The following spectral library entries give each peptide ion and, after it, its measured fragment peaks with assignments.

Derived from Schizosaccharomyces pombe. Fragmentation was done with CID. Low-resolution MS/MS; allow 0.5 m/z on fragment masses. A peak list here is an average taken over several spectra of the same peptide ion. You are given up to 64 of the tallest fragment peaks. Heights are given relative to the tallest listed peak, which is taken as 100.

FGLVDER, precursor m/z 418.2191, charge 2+
120.00 7
132.10 2
175.10 11 y1
177.10 6 a2
185.20 2
205.10 24 b2
213.10 2
218.20 2
233.20 13
261.20 12
270.20 3
273.20 19
274.10 2
286.10 4 y2-H2O
287.30 3
304.10 100 y2
305.20 9
316.20 9 y5++
318.10 29 b3
319.20 4
328.10 2
344.10 2
361.50 2
372.00 3
374.30 3
375.30 3
382.20 3
382.90 3
386.40 3
387.20 3
389.30 22
390.20 5
395.10 4
396.30 4
397.50 3
399.50 5
400.30 12
401.10 5
402.50 5
403.40 3
404.20 3
409.00 20
409.70 5
411.70 4
433.20 5
440.40 2
462.20 5
486.40 2
504.30 4 a5
518.30 97 y4
519.30 14 y4 iso1
525.30 2
532.30 26 b5
533.40 5 b5 iso1
551.20 4
558.30 2
573.40 2
575.30 54
576.40 6
631.30 53 y5
632.40 9 y5 iso1
688.40 26 y6
689.50 6 y6 iso1
722.40 7
Probability correct: 98%

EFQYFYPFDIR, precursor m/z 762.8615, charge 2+
259.20 2 b2-H2O
288.30 6 y2
387.20 15 b3-H2O
388.20 2
403.30 2 y3
405.20 4 b3
440.20 2
522.20 3
550.10 28 b4-H2O or y4
551.30 3
568.20 5 b4
585.20 2
587.10 3
613.50 2
616.00 7
624.90 6 y9++
630.20 2 y5-NH3
647.30 100 y5
648.40 12 y5 iso1
652.40 2
669.20 5
680.30 2
687.40 3
697.20 37 b5-H2O
698.40 7
699.20 2
701.40 4
708.50 3
709.10 2
710.30 3
713.40 2
714.30 3
715.30 27 b5
716.30 4 b5 iso1
716.80 2
721.60 4
722.50 2
727.30 8
731.10 3
731.70 3
735.60 5
741.10 5
751.20 4
791.80 2
810.40 93 y6
811.50 15 y6 iso1
840.50 2
843.40 2
847.10 9
850.50 2
860.40 22 b6-H2O
861.30 5
878.20 24 b6
879.30 5 b6 iso1
944.60 4
957.50 39 y7
958.50 6
987.30 2
1120.40 25 y8
1121.40 5 y8 iso1
1122.50 2
1237.50 4 b9
1248.60 3 y9
1350.60 2 b10
Probability correct: 99%